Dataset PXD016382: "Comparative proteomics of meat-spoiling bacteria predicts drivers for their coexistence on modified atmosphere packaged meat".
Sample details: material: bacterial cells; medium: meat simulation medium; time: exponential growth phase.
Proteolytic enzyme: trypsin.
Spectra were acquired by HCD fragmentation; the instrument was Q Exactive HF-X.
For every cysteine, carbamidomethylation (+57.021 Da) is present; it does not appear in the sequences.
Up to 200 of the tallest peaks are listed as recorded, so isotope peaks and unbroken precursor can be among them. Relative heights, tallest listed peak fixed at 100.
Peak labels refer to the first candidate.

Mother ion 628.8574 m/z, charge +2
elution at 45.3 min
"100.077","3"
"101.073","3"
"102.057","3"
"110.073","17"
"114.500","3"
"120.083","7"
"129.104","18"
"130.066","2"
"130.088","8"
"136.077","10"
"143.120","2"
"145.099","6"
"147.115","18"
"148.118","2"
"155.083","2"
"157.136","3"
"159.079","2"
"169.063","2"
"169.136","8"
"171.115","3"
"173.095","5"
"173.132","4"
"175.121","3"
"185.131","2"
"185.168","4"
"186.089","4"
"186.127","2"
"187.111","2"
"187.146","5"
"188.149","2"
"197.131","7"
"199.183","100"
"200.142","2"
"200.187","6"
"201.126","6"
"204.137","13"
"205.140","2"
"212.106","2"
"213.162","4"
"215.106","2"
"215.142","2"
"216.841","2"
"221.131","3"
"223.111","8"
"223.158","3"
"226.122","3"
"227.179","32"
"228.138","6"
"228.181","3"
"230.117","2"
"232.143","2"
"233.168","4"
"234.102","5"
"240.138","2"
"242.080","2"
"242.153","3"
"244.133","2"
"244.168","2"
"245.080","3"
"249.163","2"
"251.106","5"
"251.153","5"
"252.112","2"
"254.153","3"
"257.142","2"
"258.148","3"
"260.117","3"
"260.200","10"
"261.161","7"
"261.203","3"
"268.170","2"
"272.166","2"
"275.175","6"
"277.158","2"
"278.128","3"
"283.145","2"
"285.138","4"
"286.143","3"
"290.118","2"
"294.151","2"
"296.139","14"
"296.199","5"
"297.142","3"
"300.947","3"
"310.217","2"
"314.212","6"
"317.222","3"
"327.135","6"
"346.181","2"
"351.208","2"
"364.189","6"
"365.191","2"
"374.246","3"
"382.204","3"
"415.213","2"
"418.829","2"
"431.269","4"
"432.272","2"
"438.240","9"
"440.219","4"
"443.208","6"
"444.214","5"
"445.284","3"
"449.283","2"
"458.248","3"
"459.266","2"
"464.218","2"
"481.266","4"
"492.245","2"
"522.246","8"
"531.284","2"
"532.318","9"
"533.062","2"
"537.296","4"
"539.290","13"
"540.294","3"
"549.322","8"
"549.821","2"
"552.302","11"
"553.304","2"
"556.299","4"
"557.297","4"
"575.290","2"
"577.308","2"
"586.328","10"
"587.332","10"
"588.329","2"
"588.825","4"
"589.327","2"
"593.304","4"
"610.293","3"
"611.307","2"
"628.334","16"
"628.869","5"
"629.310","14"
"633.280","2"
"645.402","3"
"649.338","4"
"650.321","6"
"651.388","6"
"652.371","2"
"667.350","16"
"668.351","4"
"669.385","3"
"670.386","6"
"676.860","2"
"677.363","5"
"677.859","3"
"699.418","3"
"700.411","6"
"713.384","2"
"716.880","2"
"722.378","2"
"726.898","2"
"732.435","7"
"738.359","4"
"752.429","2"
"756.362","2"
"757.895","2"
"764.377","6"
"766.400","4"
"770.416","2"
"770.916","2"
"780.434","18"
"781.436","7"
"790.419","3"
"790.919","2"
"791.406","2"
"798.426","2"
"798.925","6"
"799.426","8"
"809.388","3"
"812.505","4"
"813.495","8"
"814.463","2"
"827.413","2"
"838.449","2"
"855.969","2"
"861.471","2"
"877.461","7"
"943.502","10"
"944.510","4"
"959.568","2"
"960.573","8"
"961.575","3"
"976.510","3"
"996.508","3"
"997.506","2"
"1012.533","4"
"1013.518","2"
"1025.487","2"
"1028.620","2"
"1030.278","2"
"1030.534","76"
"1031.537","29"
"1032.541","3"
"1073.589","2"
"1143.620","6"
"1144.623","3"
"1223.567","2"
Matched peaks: y1 147.115 | y2 204.137 | y3 275.175 | y4 438.240 | y5 539.290 | y6 667.350 | y7 780.434 | y8 943.502 | y9 1030.534 | y10 1143.620 | b2 227.179 | b3 314.212 | y1-H2O 129.104 | y1-NH3 130.088 | y2-H2O 186.127 | y2-NH3 187.111 | y3-NH3 258.148 | y6-H2O 649.338 | y6-NH3 650.321 | y7-NH3²⁺ 382.204 | y9-H2O 1012.533 | b3-H2O 296.199 | b4-H2O 459.266 | b6-H2O 700.411 | a2 199.183 | int IS-CO 173.132 | int IS 201.126 | int QT-H2O 212.106 | int SY-CO 223.111 | int QT 230.117 | int IQ 242.153 | int YI-CO 249.163 | int SY 251.106 | int YI 277.158 | int ISY-H2O 346.181 | int ISY 364.189 | int QTYA 464.218 | imm(Q) 101.073 | imm(Y) 136.077 | y1+i 148.118 | a2+i 200.187 | y2+i 205.140 | b2+i 228.181 | int ISY+i 365.191 | y5+i 540.294 | y6+i 668.351 | y7+i 781.436 | y8+i 944.510 | y9+i 1031.537 | y9+2i 1032.541 | y10+i 1144.623
What it could be:
- IISYIQTYAGK [99%]
Mods: none | Chemical formula: C59H93N13O17 | Mass error: +15.1 ppm | Explained intensity: 48% | Bond coverage: 10 of 10 | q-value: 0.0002 | Protein: Two-component system regulatory protein YycI (yycI, A0AAW9K238) | Precursor neutral mass: 1255.700 Da | Order not shown by the fragments: none
Likely co-fragmented peptide: ANPVILEPMM(ox)K, 2+, precursor 629.84. Ions: b2 186.089 | b3 283.145 | y2 294.151 | y4 522.246 | y6 764.377 | y7 877.461 | y9 1073.589